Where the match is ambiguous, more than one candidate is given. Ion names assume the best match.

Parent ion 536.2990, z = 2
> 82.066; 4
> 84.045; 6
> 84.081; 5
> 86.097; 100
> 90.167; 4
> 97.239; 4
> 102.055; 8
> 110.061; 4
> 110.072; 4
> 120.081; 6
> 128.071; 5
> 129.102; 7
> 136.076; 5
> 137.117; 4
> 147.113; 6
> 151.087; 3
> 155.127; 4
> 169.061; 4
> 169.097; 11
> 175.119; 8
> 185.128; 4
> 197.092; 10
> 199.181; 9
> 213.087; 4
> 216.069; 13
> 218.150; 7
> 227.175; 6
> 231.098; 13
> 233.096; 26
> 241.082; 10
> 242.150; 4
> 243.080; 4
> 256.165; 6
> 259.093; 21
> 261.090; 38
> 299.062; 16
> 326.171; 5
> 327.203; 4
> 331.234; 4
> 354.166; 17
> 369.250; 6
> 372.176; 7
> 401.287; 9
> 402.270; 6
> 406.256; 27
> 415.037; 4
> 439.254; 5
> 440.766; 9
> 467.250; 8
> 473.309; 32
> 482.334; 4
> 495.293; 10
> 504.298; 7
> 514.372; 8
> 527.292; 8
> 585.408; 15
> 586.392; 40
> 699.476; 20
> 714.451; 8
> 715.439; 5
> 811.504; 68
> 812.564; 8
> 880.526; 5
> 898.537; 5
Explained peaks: 175.119 y1 +R | 401.287 y3 +LL | 514.372 y4 +I | 585.408 y5 +A | 714.451 y6 +E | 811.504 y7 +P | 406.256 y7^2 | 898.537 y8 +S | 261.090 b2 +(ac)-MS | 880.526 y8-H2O | 440.766 y8-H2O^2 | 243.080 b2-H2O | 233.096 a2 | 527.292 precursor-H2O^2 | 185.128 internal AI | 199.181 internal IL-CO | 227.175 internal IL | 84.045 Imm-E-H2O | 86.097 Imm-L/I | 102.055 Imm-E
ID: (ac)-MSPEAILLR (leaning)

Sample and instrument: Sample origin: Drosophila melanogaster. The protease used was trypsin. Spectra were recorded on Q Exactive Plus using HCD fragmentation.